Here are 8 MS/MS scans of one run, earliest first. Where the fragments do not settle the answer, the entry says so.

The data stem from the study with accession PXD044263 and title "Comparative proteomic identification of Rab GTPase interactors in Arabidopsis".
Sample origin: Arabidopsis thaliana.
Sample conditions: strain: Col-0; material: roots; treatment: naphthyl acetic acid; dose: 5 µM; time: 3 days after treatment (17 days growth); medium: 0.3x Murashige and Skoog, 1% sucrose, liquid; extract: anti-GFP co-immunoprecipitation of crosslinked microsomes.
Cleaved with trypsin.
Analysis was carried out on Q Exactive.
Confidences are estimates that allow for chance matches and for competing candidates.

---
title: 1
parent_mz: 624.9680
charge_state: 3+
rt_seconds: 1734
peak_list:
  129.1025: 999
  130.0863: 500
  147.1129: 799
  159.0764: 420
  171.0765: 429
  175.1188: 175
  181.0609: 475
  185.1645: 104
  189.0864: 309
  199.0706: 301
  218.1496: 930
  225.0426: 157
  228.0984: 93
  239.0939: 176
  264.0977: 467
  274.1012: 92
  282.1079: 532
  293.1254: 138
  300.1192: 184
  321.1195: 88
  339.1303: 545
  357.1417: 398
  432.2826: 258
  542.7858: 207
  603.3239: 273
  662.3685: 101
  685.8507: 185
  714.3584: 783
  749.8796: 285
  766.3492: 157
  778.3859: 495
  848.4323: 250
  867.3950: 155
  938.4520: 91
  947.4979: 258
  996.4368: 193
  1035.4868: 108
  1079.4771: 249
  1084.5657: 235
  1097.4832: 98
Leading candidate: ESTGAGANTHVE(cam)TETLAK, probability 80%; else ESTGAGANTHVETE(cam)TLAK, probability 5%
The peaks do not settle the modification site.
Measured neutral mass: 1871.882 Da
Explained peaks under the best match:
y1: 147.1129
y2: 218.1496
y4: 432.2826
y6: 662.3685
y7: 848.4323
y8: 947.4979
y9: 1084.5657
y9²⁺: 542.7858
y12²⁺: 685.8507
y13²⁺: 714.3584
y14²⁺: 749.8796
y15²⁺: 778.3859
y1-H2O: 129.1025
y1-NH3: 130.0863
b2-H2O: 199.0706
b3-H2O: 300.1192
b4-H2O: 357.1417
a2: 189.0864
TG internal: 159.0764

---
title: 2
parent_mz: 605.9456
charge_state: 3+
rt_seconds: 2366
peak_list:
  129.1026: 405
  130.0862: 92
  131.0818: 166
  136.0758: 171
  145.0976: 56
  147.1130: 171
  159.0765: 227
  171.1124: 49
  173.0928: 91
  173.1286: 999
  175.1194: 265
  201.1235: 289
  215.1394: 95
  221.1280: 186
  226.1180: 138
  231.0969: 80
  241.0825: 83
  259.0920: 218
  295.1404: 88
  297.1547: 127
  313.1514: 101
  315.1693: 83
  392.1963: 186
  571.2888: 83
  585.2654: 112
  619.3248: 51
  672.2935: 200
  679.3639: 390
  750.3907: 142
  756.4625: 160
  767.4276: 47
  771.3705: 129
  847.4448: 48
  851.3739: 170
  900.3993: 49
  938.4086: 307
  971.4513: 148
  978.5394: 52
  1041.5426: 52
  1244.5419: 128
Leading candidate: SLEELSGEAEVSHDE(cam)K, probability 55%; else SLEELSGEAEVSHD(cam)EK, probability 10%; else SLEELSGEAEVSH(cam)DEK, probability 10%; else other, probability 25%
The peaks do not settle the modification site.
Measured neutral mass: 1814.815 Da
Explained peaks under the best match:
y1: 147.1130
y4: 585.2654
y5: 672.2935
y6: 771.3705
y7: 900.3993
y8: 971.4513
y11: 1244.5419
b2: 201.1235
y1-H2O: 129.1026
y1-NH3: 130.0862
y2-H2O: 315.1693
a2: 173.1286

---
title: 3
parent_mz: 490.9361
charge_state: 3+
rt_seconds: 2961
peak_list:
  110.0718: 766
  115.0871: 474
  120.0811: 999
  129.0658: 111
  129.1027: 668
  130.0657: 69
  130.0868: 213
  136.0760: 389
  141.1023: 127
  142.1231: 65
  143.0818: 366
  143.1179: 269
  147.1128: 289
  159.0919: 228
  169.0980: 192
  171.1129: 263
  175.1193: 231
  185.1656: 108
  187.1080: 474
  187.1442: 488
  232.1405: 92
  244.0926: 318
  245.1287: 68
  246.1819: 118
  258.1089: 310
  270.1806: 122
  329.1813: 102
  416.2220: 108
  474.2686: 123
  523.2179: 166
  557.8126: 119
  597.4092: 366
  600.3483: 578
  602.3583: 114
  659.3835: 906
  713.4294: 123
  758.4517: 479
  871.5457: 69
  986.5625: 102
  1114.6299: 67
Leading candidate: AADVGADLVGKIE(cam)R, probability 70%; else other, probability 30%
Measured neutral mass: 1469.786 Da
Explained peaks:
y1: 175.1193
y3: 474.2686
y4: 602.3583
y5: 659.3835
y6: 758.4517
y7: 871.5457
y8: 986.5625
y10: 1114.6299
y10²⁺: 557.8126
b2: 143.0818
b3: 258.1089
a2: 115.0871
GAD internal: 244.0926
LVG internal: 270.1806

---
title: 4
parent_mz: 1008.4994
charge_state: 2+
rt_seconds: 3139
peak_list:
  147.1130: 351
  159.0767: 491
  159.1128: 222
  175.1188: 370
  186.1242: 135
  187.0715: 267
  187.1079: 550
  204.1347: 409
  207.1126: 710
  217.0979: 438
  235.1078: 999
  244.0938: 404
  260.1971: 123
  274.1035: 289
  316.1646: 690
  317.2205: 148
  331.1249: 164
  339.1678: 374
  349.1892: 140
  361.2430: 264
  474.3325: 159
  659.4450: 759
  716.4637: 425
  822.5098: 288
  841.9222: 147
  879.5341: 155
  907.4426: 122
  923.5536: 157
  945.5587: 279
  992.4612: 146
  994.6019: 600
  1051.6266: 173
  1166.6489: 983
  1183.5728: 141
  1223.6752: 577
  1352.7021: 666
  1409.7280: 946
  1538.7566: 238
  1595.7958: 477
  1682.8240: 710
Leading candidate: FSVSGEGEGD(cam)ATYGKLTLK, probability 35%; else FSVSGEGE(cam)GDATYGKLTLK, probability 25%; else FSVSGE(cam)GEGDATYGKLTLK, probability 10%; else other, probability 30%
The peaks do not settle the modification site.
Measured neutral mass: 2014.984 Da
Explained peaks under the best match:
y1: 147.1130
y2: 260.1971
y3: 361.2430
y4: 474.3325
y6: 659.4450
y7: 822.5098
y8: 923.5536
y9: 994.6019
y10: 1166.6489
y11: 1223.6752
y12: 1352.7021
y13: 1409.7280
y14: 1538.7566
y15: 1595.7958
y16: 1682.8240
y16²⁺: 841.9222
b2: 235.1078
b2-H2O: 217.0979
b3-H2O: 316.1646
a2: 207.1126
GE-CO internal: 159.0767
SV-CO internal: 159.1128
GK internal: 186.1242
GE internal: 187.0715
SV internal: 187.1079
D(cam)A internal: 244.0938
SGE internal: 274.1035
SGEG internal: 331.1249
YGK internal: 349.1892

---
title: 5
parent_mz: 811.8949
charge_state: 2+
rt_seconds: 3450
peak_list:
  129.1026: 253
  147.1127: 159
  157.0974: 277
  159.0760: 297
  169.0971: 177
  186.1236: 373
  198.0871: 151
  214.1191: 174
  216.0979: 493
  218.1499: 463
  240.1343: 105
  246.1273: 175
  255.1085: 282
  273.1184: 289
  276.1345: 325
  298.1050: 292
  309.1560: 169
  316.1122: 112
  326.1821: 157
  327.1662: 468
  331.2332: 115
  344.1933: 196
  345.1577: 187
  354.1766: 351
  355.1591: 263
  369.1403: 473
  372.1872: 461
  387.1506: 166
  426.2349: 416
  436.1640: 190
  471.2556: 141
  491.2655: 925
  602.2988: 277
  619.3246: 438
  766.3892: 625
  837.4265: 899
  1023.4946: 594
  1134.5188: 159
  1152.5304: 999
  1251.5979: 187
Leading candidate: VGTNVEE(cam)AFQC(cam)IAK, probability 75%; else other, probability 25%
Measured neutral mass: 1621.775 Da
Explained peaks:
y1: 147.1127
y2: 218.1499
y3: 331.2332
y4: 491.2655
y5: 619.3246
y6: 766.3892
y7: 837.4265
y8: 1023.4946
y9: 1152.5304
y10: 1251.5979
b2: 157.0974
b4: 372.1872
b5: 471.2556
y5-NH3: 602.2988
y9-H2O: 1134.5188
b3-H2O: 240.1343
b4-H2O: 354.1766
b4-NH3: 355.1591
a2: 129.1026
a4: 344.1933
GT internal: 159.0760
NV-CO internal: 186.1236
TN-H2O internal: 198.0871
NV internal: 214.1191
TN internal: 216.0979
GTN-H2O internal: 255.1085
GTN internal: 273.1184
FQ internal: 276.1345
EE(cam)-H2O internal: 298.1050
EE(cam) internal: 316.1122
C(cam)IA internal: 345.1577
EE(cam)A-H2O internal: 369.1403
EE(cam)A internal: 387.1506
FQC(cam) internal: 436.1640

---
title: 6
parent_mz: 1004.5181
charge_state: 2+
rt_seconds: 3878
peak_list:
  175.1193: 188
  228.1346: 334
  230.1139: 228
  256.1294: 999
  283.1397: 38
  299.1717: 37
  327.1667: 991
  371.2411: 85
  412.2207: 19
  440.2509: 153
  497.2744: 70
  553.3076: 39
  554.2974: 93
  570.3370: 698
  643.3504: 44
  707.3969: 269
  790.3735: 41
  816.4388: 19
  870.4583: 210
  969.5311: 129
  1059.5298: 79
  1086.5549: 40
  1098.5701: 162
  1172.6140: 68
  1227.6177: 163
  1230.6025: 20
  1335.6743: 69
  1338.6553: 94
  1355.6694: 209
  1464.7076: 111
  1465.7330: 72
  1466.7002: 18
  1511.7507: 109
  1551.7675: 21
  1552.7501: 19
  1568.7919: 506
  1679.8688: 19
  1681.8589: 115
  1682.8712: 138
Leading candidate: (fo)-NIAIGGVQEEVYHPNALR, probability 90%
Protein match: Aquaporin TIP1-2 (TIP1-2, Q41963)
Measured neutral mass: 2007.022 Da
Explained peaks:
y1: 175.1193
y5: 570.3370
y6: 707.3969
y7: 870.4583
y8: 969.5311
y9: 1098.5701
y10: 1227.6177
y11: 1355.6694
y13: 1511.7507
y14: 1568.7919
y15: 1681.8589
b2: 256.1294
b3: 327.1667
b4: 440.2509
b5: 497.2744
b6: 554.2974
y5-NH3: 553.3076
y11-NH3: 1338.6553
y14-NH3: 1551.7675
a2: 228.1346
a3: 299.1717
PNA internal: 283.1397
y15+i: 1682.8712

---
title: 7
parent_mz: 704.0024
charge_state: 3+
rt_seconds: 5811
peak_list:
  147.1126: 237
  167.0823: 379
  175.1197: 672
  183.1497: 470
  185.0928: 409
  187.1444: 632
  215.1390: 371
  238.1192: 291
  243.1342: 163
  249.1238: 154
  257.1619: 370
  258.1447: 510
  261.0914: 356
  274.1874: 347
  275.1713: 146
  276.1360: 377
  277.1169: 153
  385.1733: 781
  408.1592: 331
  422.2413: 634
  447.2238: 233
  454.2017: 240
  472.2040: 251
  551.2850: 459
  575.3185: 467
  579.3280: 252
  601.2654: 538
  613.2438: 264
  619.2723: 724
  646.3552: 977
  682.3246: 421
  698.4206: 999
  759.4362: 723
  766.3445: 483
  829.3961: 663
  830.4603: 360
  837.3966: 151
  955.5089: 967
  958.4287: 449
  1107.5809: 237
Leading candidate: PSAESFFATTLEFMEFQK, probability 99%
Measured neutral mass: 2108.985 Da
Explained peaks:
y1: 147.1126
y2: 275.1713
y3: 422.2413
y4: 551.2850
y5: 682.3246
y6: 829.3961
y7: 958.4287
b2: 185.0928
b4: 385.1733
b5: 472.2040
b6: 619.2723
b7: 766.3445
y2-H2O: 257.1619
y2-NH3: 258.1447
b2-H2O: 167.0823
b3-H2O: 238.1192
b5-H2O: 454.2017
b6-H2O: 601.2654
TL-CO internal: 187.1444
TL internal: 215.1390
LE internal: 243.1342
EF-CO internal: 249.1238
ME internal: 261.0914
FQ internal: 276.1360
EF internal: 277.1169
EFM internal: 408.1592

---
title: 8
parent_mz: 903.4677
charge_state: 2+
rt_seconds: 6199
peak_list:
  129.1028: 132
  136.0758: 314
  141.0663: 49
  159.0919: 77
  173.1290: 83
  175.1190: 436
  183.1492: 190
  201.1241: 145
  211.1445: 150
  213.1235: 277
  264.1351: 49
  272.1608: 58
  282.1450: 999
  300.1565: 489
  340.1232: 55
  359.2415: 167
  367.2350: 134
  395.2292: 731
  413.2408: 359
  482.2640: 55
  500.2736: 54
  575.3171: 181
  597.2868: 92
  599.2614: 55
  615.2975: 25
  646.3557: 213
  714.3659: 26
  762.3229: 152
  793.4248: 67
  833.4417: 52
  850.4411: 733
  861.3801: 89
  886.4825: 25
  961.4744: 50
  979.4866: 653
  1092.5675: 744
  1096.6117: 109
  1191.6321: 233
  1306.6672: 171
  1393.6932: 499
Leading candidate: (fo)-IASISDVIEGFASEALR, probability 90%
Measured neutral mass: 1804.921 Da
Explained peaks:
y1: 175.1190
y3: 359.2415
y5: 575.3171
y6: 646.3557
y7: 793.4248
y8: 850.4411
y9: 979.4866
y10: 1092.5675
y11: 1191.6321
y12: 1306.6672
y13: 1393.6932
b2: 213.1235
b3: 300.1565
b4: 413.2408
b5: 500.2736
b6: 615.2975
b7: 714.3659
y9-H2O: 961.4744
b3-H2O: 282.1450
b4-H2O: 395.2292
b5-H2O: 482.2640
b6-H2O: 597.2868
a3: 272.1608
SI-CO internal: 173.1290
SI internal: 201.1241